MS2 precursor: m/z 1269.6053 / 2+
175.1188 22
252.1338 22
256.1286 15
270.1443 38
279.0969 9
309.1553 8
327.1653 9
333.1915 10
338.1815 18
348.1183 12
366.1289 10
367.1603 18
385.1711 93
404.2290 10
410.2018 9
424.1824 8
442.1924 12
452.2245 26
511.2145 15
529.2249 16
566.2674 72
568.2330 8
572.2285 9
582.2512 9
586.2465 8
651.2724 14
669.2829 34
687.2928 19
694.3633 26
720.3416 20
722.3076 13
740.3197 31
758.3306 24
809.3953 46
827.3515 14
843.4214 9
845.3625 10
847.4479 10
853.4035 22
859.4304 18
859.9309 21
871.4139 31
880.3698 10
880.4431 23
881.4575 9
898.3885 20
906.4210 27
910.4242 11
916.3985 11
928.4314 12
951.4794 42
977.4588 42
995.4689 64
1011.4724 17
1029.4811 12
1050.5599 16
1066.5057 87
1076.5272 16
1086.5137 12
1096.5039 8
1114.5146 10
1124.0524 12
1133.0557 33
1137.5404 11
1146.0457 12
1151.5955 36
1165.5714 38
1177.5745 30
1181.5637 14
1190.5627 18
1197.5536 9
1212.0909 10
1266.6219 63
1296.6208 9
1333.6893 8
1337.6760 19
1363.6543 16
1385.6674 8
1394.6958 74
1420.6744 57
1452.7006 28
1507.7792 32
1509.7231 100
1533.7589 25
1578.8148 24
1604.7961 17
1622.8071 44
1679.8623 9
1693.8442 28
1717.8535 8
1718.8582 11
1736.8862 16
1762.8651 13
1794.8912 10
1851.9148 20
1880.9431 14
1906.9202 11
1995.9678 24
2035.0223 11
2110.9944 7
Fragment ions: 175.1188 (y1 +R), 338.1815 (y2 +Y), 452.2245 (y3 +N), 566.2674 (y4 +N), 694.3633 (y5 +K), 880.4431 (y6 +W), 951.4794 (y7 +A), 1151.5955 (y9 +TV), 1337.6760 (y10 +W), 1394.6958 (y11 +G), 1507.7792 (y12 +L), 1578.8148 (y13 +A), 1679.8623 (y14 +T), 1736.8862 (y15 +G), 1880.9431 (y17 +GS), 1995.9678 (y18 +D), 1133.0557 (y21 2+ +PAT), 1212.0909 (y23 2+ +SA), 442.1924 (b5), 1124.0524 (y21-H2O 2+), 424.1824 (b5-H2O), 252.1338 (internal-PAT-H2O), 256.1286 (internal-SAP), 270.1443 (internal-PAT), 327.1653 (internal-SAPA), 385.1711 (internal-PATD), 529.2249 (internal-PATDGS)
Call: DSAPATDGSGTALGWTVAWKNNYR (0.99)
PTMs: none; Formula: C111H164N32O37; Theoretical neutral mass: 2537.1935 Da; Intensity explained: 34%; Backbone bonds with an ion: 19 of 23; Protein: Streptavidin (P22629); Residues: 85-108; Organism: Streptomyces avidinii; Peptide ends: one end was not made by the enzyme; Order taken from the database: S2-A3, P4-A5, G8-S9, T16-V17

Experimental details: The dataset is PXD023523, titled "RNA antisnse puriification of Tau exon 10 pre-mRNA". Origin (species): Homo sapiens. Conditions of this sample: strain: SH-SY5Y; material: cells; genotype: stably expressing Tau minigene; treatment: GAPDH mRNA probe pull-down (control); extract: RNA antisense purification after UV crosslinking. Enzyme used for proteolysis: trypsin. Spectra from Q Exactive HF, fragmentation method HCD.